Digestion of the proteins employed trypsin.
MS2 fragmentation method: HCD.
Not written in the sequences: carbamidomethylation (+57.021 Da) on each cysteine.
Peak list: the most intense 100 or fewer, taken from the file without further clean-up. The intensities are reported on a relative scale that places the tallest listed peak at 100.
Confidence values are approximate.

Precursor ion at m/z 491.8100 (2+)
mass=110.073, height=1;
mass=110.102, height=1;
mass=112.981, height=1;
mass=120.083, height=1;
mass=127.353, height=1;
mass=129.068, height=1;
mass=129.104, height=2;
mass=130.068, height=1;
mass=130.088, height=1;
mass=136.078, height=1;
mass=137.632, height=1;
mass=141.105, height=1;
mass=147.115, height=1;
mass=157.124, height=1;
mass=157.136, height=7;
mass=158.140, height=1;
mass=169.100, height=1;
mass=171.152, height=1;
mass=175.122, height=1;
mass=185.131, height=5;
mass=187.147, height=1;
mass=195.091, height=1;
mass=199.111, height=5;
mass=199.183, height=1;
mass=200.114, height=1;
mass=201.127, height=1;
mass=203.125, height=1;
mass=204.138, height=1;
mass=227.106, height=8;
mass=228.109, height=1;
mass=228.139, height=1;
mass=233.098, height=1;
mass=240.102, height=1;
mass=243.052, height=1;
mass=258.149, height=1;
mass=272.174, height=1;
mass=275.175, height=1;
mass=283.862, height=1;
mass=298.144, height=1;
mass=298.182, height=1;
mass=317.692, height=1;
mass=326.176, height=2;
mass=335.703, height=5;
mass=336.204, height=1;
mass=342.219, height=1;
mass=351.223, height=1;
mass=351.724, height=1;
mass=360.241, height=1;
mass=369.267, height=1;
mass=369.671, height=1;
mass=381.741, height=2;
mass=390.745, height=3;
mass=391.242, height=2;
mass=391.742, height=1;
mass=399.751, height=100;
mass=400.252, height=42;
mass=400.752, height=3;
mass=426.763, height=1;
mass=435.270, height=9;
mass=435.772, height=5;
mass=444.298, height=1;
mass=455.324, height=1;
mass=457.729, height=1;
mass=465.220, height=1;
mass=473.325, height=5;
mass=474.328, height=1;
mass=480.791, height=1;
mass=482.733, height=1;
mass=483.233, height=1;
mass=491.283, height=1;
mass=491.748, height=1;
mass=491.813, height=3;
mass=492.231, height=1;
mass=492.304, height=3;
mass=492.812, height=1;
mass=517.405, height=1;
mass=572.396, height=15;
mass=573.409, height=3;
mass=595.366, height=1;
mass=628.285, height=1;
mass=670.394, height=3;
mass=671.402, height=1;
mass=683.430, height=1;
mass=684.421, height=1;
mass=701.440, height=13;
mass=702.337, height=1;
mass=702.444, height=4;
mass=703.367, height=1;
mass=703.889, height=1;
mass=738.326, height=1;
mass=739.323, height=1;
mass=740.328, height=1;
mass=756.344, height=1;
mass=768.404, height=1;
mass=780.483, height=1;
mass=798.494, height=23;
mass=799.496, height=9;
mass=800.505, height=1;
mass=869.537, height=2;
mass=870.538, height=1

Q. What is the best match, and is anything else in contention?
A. IAPEVLRGK
Confidence in the match: 99%
Could also be: none

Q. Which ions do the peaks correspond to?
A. y1-H2O = 129.104; y1-NH3 = 130.088; internal AP-CO = 141.105; y1 = 147.115; a2 = 157.136; a2 M+1 = 158.140; internal AP = 169.100; b2 = 185.131; internal PE-CO = 199.111; internal PE-CO M+1 = 200.114; y2 = 204.138; internal PE = 227.106; internal PE M+1 = 228.109; internal APE = 298.144; internal PEV = 326.176; y6-H2O++ = 342.219; y6++ = 351.223; y6++ M+1 = 351.724; y3 = 360.241; internal VLR = 369.267; y7-H2O++ = 390.745; y7-NH3++ = 391.242; y7-NH3++ M+1 = 391.742; y7++ = 399.751; y7++ M+1 = 400.252; y7++ M+2 = 400.752; y8++ = 435.270; y8++ M+1 = 435.772; y4 = 473.325; y4 M+1 = 474.328; parent++ = 491.813; y5 = 572.396; internal PEVLR = 595.366; y6-H2O = 683.430; y6 = 701.440; y6 M+1 = 702.444; y7-H2O = 780.483; y7 = 798.494; y7 M+1 = 799.496; y7 M+2 = 800.505; y8 = 869.537; y8 M+1 = 870.538

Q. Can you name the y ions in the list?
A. y1, y2, y3, y4, y5, y6, y7 and y8.

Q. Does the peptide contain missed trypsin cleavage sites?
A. Uncut after R7; total 1.

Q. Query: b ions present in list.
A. b2.